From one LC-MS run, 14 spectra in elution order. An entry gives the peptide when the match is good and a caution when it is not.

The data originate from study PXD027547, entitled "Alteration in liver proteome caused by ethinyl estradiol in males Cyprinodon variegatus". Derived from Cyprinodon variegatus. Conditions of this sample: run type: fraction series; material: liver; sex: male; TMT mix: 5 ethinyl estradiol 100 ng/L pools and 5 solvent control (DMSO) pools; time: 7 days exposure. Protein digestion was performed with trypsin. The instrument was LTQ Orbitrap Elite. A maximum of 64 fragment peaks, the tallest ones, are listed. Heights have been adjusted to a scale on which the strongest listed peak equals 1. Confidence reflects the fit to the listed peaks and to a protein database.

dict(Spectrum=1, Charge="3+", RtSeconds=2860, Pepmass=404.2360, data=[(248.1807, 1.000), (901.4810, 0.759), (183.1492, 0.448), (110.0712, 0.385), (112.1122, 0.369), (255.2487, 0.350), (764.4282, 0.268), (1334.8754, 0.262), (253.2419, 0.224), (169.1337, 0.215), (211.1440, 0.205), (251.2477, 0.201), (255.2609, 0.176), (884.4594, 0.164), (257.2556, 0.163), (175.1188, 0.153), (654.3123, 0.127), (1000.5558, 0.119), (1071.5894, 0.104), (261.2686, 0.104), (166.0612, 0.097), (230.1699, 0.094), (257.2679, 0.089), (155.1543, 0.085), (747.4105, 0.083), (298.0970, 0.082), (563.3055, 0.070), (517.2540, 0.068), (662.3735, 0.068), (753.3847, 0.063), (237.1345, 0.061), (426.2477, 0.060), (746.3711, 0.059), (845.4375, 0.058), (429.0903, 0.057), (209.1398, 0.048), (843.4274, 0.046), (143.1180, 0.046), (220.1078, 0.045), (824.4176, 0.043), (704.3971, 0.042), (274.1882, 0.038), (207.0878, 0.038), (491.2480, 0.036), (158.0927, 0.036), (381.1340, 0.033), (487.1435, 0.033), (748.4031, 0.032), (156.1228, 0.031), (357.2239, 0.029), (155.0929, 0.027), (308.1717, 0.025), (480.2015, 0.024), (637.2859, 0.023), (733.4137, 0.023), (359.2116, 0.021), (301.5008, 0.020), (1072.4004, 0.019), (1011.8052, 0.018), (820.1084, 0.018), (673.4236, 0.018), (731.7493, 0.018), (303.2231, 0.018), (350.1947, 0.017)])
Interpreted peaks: nothing assigned
Proposed peptide: no peptide assigned

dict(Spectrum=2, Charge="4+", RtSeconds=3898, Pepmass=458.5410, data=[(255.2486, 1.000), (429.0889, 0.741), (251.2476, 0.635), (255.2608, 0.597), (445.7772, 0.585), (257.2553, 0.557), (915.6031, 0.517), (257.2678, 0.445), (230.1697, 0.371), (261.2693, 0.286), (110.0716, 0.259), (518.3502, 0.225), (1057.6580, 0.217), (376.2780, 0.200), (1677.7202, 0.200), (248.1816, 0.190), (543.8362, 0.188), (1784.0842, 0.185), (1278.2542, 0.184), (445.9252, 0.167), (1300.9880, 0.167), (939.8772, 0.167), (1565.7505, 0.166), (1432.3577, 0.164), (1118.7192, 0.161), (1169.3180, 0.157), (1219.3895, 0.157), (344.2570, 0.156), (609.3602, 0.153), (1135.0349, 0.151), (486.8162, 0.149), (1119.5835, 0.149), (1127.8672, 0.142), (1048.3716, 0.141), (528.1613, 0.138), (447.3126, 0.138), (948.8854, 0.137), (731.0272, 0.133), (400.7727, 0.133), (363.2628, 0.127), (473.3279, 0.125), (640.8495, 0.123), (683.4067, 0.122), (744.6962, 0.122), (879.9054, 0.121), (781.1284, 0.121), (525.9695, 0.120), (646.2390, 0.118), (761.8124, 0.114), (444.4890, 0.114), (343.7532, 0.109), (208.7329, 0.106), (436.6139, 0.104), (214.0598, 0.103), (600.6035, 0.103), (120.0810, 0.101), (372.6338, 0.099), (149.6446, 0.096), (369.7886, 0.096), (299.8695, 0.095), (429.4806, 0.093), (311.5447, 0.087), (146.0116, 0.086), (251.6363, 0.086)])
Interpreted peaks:
m/z 376.2780: y1 +K[TMT6plex]
m/z 447.3126: y2 +A
m/z 518.3502: y3 +A
m/z 343.7532: b2 2+ +[TMT6plex]-K[TMT6plex]V
m/z 915.6031: b4 +QT
m/z 486.8162: b5 2+ +G
m/z 543.8362: b6 2+ +N
m/z 230.1697: whole tag
Proposed peptide: [TMT6plex]-K[TMT6plex]VQTGNINAAK[TMT6plex], probability 90%
Modified residues: a TMT 6/10/11-plex tag on the N-terminus, a TMT 6/10/11-plex tag on K1 and a TMT 6/10/11-plex tag on K11
Formula: C72[13C]12H146N19[15N]3O22
Bonds covered: 7 of 10

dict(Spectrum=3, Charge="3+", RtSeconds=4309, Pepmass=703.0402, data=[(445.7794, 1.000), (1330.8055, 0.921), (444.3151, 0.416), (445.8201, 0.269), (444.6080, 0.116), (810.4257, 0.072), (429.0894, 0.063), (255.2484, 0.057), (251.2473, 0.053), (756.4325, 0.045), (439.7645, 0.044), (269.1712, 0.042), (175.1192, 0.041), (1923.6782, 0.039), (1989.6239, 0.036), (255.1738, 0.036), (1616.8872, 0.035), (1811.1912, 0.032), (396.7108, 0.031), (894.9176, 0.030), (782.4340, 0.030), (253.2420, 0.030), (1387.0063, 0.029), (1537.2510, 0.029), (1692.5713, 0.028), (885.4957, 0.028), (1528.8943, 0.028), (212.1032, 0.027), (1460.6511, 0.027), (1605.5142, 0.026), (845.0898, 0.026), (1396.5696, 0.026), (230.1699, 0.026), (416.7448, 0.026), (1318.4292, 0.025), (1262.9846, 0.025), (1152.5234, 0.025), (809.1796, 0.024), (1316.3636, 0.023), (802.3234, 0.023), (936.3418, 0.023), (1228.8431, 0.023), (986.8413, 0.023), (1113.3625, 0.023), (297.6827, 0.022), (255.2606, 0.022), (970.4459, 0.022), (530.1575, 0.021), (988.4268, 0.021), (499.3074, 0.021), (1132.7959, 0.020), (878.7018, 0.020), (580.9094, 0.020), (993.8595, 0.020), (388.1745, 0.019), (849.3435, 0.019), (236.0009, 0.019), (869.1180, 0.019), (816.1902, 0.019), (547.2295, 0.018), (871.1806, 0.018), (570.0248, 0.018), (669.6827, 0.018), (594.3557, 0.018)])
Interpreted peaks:
m/z 175.1192: y1 +R
m/z 756.4325: y7
m/z 269.1712: b3 2+ +[TMT6plex]-LGH
m/z 594.3557: b4 +G
m/z 297.6827: b4 2+
m/z 810.4257: b6 +SE
m/z 396.7108: b6-H2O 2+
m/z 782.4340: a6
m/z 230.1699: whole tag
Proposed peptide: [TMT6plex]-LGHGSEPNTTQGPLINSR, probability 45%

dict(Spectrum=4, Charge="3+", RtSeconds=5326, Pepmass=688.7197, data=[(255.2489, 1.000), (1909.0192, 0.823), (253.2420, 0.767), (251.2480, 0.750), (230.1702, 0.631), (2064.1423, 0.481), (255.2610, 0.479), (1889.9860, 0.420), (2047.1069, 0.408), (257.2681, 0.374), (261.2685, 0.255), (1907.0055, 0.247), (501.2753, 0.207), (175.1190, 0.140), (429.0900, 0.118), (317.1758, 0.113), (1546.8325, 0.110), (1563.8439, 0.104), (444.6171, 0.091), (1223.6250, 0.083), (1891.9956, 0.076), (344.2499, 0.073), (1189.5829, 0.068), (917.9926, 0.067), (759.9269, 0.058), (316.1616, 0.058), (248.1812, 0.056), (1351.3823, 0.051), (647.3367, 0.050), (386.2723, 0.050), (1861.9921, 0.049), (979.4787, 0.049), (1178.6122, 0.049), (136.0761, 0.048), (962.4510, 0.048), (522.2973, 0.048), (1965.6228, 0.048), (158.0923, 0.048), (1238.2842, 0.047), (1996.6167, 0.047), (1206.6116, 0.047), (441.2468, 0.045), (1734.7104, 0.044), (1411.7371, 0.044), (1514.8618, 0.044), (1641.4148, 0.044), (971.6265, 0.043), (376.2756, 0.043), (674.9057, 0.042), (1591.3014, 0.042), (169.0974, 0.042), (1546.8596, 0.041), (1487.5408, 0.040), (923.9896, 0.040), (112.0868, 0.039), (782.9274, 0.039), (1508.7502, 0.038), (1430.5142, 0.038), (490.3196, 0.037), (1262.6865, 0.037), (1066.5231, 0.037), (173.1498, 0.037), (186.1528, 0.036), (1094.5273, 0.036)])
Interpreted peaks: nothing assigned
Proposed peptide: no reliable match

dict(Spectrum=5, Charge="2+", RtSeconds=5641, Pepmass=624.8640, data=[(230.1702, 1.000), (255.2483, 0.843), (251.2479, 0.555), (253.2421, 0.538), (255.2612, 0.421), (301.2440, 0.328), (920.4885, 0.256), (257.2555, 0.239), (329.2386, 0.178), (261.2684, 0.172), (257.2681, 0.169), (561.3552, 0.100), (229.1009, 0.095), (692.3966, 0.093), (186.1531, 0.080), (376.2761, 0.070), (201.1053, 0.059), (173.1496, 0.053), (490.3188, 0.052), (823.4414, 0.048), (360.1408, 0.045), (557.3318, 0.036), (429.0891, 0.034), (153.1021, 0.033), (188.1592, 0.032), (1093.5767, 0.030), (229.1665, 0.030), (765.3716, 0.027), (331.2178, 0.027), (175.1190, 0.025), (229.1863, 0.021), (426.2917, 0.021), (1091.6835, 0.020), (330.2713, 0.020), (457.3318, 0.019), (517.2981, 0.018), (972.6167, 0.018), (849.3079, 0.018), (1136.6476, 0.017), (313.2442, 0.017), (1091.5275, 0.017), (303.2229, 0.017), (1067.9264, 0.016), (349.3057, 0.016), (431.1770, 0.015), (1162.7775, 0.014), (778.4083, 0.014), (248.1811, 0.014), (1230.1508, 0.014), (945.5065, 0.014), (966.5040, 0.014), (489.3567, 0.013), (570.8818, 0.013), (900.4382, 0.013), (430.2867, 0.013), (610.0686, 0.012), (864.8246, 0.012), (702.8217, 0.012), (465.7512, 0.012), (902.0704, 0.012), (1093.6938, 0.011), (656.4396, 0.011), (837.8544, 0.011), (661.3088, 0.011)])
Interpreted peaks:
m/z 376.2761: y1 +K[TMT6plex]
m/z 490.3188: y2 +N
m/z 561.3552: y3 +A
m/z 692.3966: y4 +M
m/z 823.4414: y5 +M
m/z 920.4885: y6 +P
m/z 329.2386: b1 +[TMT6plex]-V
m/z 426.2917: b2 +P
m/z 557.3318: b3 +M
m/z 301.2440: a1
m/z 230.1702: whole tag
Proposed peptide: [TMT6plex]-VPMMANK[TMT6plex], probability 90%
Modified residues: a TMT 6/10/11-plex tag on the N-terminus and a TMT 6/10/11-plex tag on K7
Formula: C49[13C]8H99N11[15N]2O13S2
Bonds covered: 6 of 6
Protein's organism: Cyprinodon variegatus

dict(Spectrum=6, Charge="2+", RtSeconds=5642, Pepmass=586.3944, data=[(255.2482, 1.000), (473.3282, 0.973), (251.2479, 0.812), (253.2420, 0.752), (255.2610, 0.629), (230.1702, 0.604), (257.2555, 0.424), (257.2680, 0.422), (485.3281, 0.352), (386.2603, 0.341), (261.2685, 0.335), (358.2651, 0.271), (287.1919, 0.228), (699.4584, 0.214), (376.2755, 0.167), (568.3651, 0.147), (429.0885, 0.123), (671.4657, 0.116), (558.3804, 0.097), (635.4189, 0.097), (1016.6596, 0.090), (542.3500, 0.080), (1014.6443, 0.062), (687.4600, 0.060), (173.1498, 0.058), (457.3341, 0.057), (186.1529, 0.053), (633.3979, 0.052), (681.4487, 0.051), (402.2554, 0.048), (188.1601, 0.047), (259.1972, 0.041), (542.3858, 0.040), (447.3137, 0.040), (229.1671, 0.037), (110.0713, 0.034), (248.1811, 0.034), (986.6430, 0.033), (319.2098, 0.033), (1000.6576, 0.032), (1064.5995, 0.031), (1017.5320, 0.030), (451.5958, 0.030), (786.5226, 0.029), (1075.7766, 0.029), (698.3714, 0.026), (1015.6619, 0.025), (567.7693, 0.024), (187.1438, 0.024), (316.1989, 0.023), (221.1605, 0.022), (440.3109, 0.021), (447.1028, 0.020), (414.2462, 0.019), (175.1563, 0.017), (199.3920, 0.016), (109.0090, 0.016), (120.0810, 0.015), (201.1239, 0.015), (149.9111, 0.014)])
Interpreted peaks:
m/z 376.2755: y1 +K[TMT6plex]
m/z 473.3282: y2 +P
m/z 687.4600: y4 +TI
m/z 786.5226: y5 +V
m/z 287.1919: b1 +[TMT6plex]-G
m/z 386.2603: b2 +V
m/z 485.3281: b3 +V
m/z 699.4584: b5 +TI
m/z 568.3651: b4-H2O
m/z 681.4487: b5-H2O
m/z 259.1972: a1
m/z 358.2651: a2
m/z 457.3341: a3
m/z 671.4657: a5
m/z 230.1702: whole tag
Proposed peptide: [TMT6plex]-GVVTIPK[TMT6plex], probability 50%

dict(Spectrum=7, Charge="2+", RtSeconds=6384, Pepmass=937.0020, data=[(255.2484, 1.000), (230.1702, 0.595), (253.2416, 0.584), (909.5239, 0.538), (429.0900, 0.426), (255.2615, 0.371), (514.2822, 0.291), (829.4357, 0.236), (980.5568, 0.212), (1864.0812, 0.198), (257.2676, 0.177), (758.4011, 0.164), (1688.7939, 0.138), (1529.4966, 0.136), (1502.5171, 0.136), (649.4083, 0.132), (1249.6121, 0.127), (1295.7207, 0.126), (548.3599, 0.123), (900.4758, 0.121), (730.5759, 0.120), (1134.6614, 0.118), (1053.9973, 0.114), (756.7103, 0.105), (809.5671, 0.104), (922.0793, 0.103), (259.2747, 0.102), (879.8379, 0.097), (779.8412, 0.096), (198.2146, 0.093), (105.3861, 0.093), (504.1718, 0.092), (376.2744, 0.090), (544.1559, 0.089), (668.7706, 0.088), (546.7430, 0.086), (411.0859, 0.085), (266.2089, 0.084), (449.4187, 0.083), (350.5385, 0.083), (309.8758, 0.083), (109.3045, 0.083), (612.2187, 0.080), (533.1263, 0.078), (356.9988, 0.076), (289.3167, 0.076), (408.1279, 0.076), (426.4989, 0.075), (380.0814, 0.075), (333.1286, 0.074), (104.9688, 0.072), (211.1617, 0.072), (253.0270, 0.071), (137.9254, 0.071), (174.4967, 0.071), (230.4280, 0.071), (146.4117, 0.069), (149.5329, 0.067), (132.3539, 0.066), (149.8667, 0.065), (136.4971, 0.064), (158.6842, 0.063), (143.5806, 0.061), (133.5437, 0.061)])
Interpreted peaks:
m/z 376.2744: y1 +K[TMT6plex]
m/z 548.3599: y3 +AT
m/z 649.4083: y4 +T
m/z 909.5239: y6 +PY
m/z 980.5568: y7 +A
m/z 1295.7207: y10 +PFA
m/z 514.2822: b3-CH4SO
m/z 758.4011: b5-CH4SO
m/z 829.4357: b6-CH4SO
m/z 900.4758: b7-CH4SO
m/z 230.1702: whole tag
Proposed peptide: [TMT6plex]-M[Oxidation]SNPFAAPYTATK[TMT6plex], probability 90%
Modified residues: a TMT 6/10/11-plex tag on the N-terminus, oxidation on M1 and a TMT 6/10/11-plex tag on K13
Formula: C79[13C]8H135N17[15N]2O24S
Bonds covered: 6 of 12
Protein's organism: Cyprinodon variegatus

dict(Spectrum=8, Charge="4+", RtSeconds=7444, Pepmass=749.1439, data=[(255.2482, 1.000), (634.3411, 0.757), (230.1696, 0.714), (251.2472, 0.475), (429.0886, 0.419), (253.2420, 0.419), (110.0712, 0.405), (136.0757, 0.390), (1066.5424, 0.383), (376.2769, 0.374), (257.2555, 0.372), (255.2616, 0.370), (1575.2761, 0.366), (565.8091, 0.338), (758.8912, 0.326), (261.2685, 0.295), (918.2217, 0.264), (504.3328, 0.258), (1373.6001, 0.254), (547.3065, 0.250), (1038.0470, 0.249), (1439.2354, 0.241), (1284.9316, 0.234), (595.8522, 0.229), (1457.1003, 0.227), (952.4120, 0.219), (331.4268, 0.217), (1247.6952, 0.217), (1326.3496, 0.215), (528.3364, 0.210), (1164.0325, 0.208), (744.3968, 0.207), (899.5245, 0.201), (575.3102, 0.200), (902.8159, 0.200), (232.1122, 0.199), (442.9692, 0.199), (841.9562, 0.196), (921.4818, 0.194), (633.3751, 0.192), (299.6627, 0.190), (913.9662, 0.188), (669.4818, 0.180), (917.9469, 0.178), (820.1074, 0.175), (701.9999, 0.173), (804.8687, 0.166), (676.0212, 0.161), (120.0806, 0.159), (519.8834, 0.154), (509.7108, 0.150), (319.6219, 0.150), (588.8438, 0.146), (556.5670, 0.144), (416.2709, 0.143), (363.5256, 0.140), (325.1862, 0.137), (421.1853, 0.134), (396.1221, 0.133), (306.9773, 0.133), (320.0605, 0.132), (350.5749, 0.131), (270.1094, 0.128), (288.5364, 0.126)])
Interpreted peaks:
m/z 376.2769: y1 +K[TMT6plex]
m/z 504.3328: y2 +Q
m/z 633.3751: y3 +E
m/z 416.2709: b2 +[TMT6plex]-SV
m/z 547.3065: b3 +M
m/z 634.3411: b4 +S
m/z 1247.6952: b10
m/z 744.3968: y4-H2O
m/z 1066.5424: y7-NH3
m/z 325.1862: int PIN
m/z 110.0712: imm H
m/z 136.0757: imm Y
m/z 230.1696: whole tag
Proposed peptide: [TMT6plex]-SVMSVQSSLVMHPINAYGTEEQK[TMT6plex], probability 90%
Modified residues: a TMT 6/10/11-plex tag on the N-terminus and a TMT 6/10/11-plex tag on K23
Formula: C124[13C]8H215N31[15N]2O41S2
Bonds covered: 7 of 22
Protein's organism: Cyprinodon variegatus

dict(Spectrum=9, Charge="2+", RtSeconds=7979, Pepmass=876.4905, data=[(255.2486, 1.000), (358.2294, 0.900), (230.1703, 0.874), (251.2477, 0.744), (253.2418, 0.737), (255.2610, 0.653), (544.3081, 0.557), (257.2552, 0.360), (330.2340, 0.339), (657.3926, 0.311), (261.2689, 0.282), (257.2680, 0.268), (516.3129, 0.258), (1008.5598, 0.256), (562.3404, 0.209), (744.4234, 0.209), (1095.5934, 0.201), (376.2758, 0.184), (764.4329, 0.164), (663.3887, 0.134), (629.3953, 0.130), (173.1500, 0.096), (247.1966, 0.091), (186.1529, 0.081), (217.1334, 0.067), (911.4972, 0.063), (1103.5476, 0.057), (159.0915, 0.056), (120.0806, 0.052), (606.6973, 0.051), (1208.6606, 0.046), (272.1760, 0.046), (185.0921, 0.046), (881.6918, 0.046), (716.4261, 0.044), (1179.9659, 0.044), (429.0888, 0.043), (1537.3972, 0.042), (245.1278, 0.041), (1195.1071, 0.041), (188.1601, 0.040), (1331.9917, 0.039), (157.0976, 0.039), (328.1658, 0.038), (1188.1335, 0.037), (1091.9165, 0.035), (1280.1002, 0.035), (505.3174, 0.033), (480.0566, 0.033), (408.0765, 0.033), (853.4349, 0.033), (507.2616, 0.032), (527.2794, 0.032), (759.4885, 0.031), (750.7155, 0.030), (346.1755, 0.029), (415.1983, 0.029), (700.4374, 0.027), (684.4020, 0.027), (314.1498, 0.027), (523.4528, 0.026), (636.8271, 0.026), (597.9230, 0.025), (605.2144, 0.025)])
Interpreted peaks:
m/z 376.2758: y1 +K[TMT6plex]
m/z 505.3174: y2 +E
m/z 562.3404: y3 +G
m/z 663.3887: y4 +T
m/z 764.4329: y5 +T
m/z 911.4972: y6 +F
m/z 1008.5598: y7 +P
m/z 1095.5934: y8 +S
m/z 1208.6606: y9 +I
m/z 358.2294: b1 +[TMT6plex]-Q
m/z 544.3081: b2 +W
m/z 657.3926: b3 +I
m/z 744.4234: b4 +S
m/z 527.2794: b2-NH3
m/z 330.2340: a1
m/z 516.3129: a2
m/z 629.3953: a3
m/z 716.4261: a4
m/z 328.1658: int PFT-H2O
m/z 346.1755: int PFT
m/z 120.0806: imm F
m/z 159.0915: imm W
m/z 230.1703: whole tag
Proposed peptide: [TMT6plex]-QWISPFTTGEK[TMT6plex], probability 99%
Modified residues: a TMT 6/10/11-plex tag on the N-terminus and a TMT 6/10/11-plex tag on K11
Formula: C76[13C]8H128N16[15N]2O22
Bonds covered: 10 of 10

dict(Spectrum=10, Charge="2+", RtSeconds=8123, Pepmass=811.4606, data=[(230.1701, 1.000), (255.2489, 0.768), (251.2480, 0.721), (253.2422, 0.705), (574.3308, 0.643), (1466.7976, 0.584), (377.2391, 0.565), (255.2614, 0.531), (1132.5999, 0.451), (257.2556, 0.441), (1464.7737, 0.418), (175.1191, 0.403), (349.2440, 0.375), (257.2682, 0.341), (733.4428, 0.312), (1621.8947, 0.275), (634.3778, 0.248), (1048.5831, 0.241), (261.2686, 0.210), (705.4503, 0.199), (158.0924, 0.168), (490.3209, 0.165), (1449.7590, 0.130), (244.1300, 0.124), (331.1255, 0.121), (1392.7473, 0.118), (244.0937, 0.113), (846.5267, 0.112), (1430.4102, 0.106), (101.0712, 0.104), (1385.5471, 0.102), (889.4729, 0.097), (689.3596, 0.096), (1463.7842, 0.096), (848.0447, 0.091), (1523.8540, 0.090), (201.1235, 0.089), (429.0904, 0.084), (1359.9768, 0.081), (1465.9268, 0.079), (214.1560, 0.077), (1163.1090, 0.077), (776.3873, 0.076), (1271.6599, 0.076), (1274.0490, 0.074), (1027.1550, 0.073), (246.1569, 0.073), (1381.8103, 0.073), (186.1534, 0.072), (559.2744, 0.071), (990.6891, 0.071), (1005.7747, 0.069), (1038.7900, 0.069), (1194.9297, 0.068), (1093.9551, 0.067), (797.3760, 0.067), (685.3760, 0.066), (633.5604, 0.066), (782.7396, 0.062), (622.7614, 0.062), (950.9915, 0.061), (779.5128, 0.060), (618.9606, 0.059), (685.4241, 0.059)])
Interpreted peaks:
m/z 175.1191: y1 +R
m/z 246.1569: y2 +A
m/z 574.3308: y5 +QIS
m/z 689.3596: y6 +D
m/z 776.3873: y7 +S
m/z 889.4729: y8 +L
m/z 1132.5999: y11 +SGV
m/z 377.2391: b1 +[TMT6plex]-F
m/z 490.3209: b2 +I
m/z 634.3778: b4 +SG
m/z 733.4428: b5 +V
m/z 846.5267: b6 +L
m/z 1048.5831: b8 +SD
m/z 158.0924: y1-NH3
m/z 349.2440: a1
m/z 705.4503: a5
m/z 244.1300: int SGV
m/z 331.1255: int SDQ
m/z 101.0712: imm Q
m/z 230.1701: whole tag
Proposed peptide: [TMT6plex]-FISGVLSDQISAR, probability 99%
Modified residues: a TMT 6/10/11-plex tag on the N-terminus
Formula: C69[13C]4H121N18[15N]O22
Bonds covered: 9 of 12

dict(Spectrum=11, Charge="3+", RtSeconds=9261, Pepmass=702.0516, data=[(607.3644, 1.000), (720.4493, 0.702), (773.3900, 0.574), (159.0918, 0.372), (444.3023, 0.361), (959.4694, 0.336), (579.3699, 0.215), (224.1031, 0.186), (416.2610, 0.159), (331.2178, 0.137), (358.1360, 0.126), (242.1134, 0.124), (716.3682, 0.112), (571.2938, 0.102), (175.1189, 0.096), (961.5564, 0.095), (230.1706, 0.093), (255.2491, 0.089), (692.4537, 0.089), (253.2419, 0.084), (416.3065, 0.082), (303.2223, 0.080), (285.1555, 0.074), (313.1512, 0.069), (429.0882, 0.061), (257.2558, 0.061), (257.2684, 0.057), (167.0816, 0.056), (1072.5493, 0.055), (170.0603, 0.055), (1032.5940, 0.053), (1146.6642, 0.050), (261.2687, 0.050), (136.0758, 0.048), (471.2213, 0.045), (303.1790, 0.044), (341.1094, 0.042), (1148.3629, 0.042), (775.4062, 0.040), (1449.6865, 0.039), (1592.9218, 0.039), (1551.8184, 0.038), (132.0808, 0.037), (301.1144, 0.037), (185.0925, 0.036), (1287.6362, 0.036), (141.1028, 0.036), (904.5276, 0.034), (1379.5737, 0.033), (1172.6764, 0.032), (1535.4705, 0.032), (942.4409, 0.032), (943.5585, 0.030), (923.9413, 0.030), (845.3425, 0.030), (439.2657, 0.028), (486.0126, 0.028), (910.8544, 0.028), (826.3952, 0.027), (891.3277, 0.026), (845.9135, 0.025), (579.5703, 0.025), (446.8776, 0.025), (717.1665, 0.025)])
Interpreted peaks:
m/z 175.1189: y1 +R
m/z 303.1790: y2 +Q
m/z 416.2610: y3 +I
m/z 716.3682: y6 +GQD
m/z 773.3900: y7 +G
m/z 959.4694: y8 +W
m/z 1072.5493: y9 +L
m/z 1287.6362: y12 +SGA
m/z 331.2178: b1 +[TMT6plex]-T
m/z 444.3023: b2 +L
m/z 607.3644: b3 +Y
m/z 720.4493: b4 +I
m/z 904.5276: b6 +PS
m/z 961.5564: b7 +G
m/z 1032.5940: b8 +A
m/z 942.4409: y8-NH3
m/z 303.2223: a1
m/z 416.3065: a2
m/z 579.3699: a3
m/z 692.4537: a4
m/z 167.0816: int PS-H2O
m/z 185.0925: int PS
m/z 224.1031: int PSG-H2O
m/z 242.1134: int PSG
m/z 301.1144: int GQD
m/z 313.1512: int PSGA
m/z 358.1360: int GGQD
m/z 136.0758: imm Y
m/z 159.0918: imm W
m/z 230.1706: whole tag
Proposed peptide: [TMT6plex]-TLYIPSGALWGGQDIQR, probability 99%
Modified residues: a TMT 6/10/11-plex tag on the N-terminus
Formula: C93[13C]4H151N24[15N]O27
Bonds covered: 14 of 16
Protein's organism: Cyprinodon variegatus

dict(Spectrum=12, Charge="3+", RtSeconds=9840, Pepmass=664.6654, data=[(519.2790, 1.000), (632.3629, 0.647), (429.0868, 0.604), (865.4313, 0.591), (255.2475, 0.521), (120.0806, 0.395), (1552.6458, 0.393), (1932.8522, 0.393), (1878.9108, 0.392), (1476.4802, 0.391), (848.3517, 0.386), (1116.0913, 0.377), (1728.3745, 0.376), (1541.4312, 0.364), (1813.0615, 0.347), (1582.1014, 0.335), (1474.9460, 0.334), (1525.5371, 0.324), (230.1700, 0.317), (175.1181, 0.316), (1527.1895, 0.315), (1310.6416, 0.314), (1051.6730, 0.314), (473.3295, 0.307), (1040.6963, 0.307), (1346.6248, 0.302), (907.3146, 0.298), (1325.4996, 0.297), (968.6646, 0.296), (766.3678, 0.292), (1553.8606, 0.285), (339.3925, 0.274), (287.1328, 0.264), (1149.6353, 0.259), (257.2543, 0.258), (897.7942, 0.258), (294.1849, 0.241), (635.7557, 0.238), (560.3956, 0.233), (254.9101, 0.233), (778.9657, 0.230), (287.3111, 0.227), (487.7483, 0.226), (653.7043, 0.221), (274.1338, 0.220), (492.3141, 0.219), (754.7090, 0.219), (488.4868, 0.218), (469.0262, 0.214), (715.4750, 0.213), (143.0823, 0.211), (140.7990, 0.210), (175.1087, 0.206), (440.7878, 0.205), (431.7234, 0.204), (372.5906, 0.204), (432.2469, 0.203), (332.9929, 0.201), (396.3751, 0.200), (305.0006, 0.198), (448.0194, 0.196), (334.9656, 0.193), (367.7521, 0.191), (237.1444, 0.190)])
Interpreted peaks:
m/z 175.1181: y1 +R
m/z 766.3678: y6
m/z 865.4313: y7 +V
m/z 432.2469: b2 +[TMT6plex]-AM
m/z 519.2790: b3 +S
m/z 632.3629: b4 +I
m/z 287.1328: y2-NH3
m/z 120.0806: imm F
m/z 230.1700: whole tag
Proposed peptide: [TMT6plex]-AMSIM[Oxidation]NSFVSDIFER, probability 90%
Modified residues: a TMT 6/10/11-plex tag on the N-terminus and oxidation on M5
Formula: C84[13C]4H139N20[15N]O27S2
Bonds covered: 6 of 14
Protein's organism: Cyprinodon variegatus

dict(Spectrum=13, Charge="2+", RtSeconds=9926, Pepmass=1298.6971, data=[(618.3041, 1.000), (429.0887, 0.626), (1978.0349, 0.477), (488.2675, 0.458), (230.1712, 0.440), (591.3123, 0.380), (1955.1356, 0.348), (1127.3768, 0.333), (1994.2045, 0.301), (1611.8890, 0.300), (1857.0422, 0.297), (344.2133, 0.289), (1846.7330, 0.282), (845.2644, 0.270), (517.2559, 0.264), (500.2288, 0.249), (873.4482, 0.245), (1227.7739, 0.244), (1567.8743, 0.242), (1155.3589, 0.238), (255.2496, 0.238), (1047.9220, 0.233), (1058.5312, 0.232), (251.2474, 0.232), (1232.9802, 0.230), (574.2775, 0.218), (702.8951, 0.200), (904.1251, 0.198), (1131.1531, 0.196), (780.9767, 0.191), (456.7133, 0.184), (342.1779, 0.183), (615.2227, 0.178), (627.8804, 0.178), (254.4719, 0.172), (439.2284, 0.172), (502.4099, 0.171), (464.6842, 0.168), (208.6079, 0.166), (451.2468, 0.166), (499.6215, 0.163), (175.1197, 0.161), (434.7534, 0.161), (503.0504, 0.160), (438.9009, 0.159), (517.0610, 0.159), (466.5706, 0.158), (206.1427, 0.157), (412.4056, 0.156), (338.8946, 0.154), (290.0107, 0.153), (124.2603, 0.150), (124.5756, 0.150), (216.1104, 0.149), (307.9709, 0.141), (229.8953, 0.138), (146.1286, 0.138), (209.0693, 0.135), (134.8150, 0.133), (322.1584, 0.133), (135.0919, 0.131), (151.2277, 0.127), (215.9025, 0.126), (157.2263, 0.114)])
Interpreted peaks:
m/z 175.1197: y1 +R
m/z 517.2559: y4 +PMN
m/z 618.3041: y5 +T
m/z 344.2133: b1 +[TMT6plex]-N
m/z 488.2675: b3 +SG
m/z 500.2288: y4-NH3
m/z 230.1712: whole tag
Proposed peptide: [TMT6plex]-NSGMPAGAAAVAILPVTLDTPMNR, probability 60%

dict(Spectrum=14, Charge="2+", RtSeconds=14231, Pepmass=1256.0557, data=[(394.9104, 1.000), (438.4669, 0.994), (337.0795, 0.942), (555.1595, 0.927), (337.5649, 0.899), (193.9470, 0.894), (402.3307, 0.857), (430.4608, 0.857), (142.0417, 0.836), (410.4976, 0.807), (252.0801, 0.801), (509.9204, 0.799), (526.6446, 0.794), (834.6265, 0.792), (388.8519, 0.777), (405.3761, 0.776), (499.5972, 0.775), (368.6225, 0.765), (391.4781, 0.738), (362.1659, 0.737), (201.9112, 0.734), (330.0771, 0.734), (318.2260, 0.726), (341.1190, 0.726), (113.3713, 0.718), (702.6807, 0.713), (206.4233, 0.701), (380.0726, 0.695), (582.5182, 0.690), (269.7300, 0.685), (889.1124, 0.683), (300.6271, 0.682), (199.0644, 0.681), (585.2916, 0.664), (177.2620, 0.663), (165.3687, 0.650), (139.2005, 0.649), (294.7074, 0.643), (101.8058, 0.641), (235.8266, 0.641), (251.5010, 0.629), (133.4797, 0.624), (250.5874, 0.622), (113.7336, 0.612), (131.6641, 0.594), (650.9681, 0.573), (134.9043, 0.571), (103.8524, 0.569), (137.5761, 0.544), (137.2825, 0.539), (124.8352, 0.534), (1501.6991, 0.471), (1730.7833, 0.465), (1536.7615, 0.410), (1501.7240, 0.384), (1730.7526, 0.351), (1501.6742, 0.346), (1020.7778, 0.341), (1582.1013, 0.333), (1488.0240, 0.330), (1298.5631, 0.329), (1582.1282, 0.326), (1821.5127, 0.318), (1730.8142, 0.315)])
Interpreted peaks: nothing assigned
Proposed peptide: unknown